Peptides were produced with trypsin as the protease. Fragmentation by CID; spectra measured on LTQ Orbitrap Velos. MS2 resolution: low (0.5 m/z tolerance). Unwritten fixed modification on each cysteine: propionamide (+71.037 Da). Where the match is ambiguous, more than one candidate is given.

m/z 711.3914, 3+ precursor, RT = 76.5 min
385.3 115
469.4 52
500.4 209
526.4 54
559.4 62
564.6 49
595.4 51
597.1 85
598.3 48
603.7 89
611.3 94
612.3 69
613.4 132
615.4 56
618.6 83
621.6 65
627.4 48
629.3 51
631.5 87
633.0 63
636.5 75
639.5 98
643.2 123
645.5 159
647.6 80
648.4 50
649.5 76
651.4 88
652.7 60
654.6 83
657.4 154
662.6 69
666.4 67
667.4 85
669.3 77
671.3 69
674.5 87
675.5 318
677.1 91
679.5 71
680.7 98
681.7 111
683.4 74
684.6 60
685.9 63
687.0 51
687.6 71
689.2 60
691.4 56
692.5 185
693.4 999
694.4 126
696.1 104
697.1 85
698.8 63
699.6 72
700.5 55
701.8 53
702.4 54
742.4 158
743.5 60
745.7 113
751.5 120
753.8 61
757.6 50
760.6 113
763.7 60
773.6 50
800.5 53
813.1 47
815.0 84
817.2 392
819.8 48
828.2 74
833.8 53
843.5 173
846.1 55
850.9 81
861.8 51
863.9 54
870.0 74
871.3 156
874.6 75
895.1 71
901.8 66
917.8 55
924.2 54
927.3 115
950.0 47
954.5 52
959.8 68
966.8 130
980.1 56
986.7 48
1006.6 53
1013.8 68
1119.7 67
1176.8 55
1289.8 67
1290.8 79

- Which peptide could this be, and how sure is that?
  GSAAGSLVSYLLGITELDPLR (prob. 0.99)

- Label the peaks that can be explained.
  y3 +PLR (385.3); y4 +D (500.4); y5 +L (613.4); y6 +E (742.4); y7 +T (843.5); y13²⁺ (745.7); y16²⁺ +SLV (895.1); b11 (1006.6); b12 +L (1119.7); b13 +G (1176.8); b14 +I (1289.8); b14²⁺ (645.5); b15²⁺ +T (696.1); b16²⁺ +E (760.6); b17²⁺ +L (817.2); y5-H2O (595.4); b16-H2O²⁺ (751.5); y6 M+1 (743.5)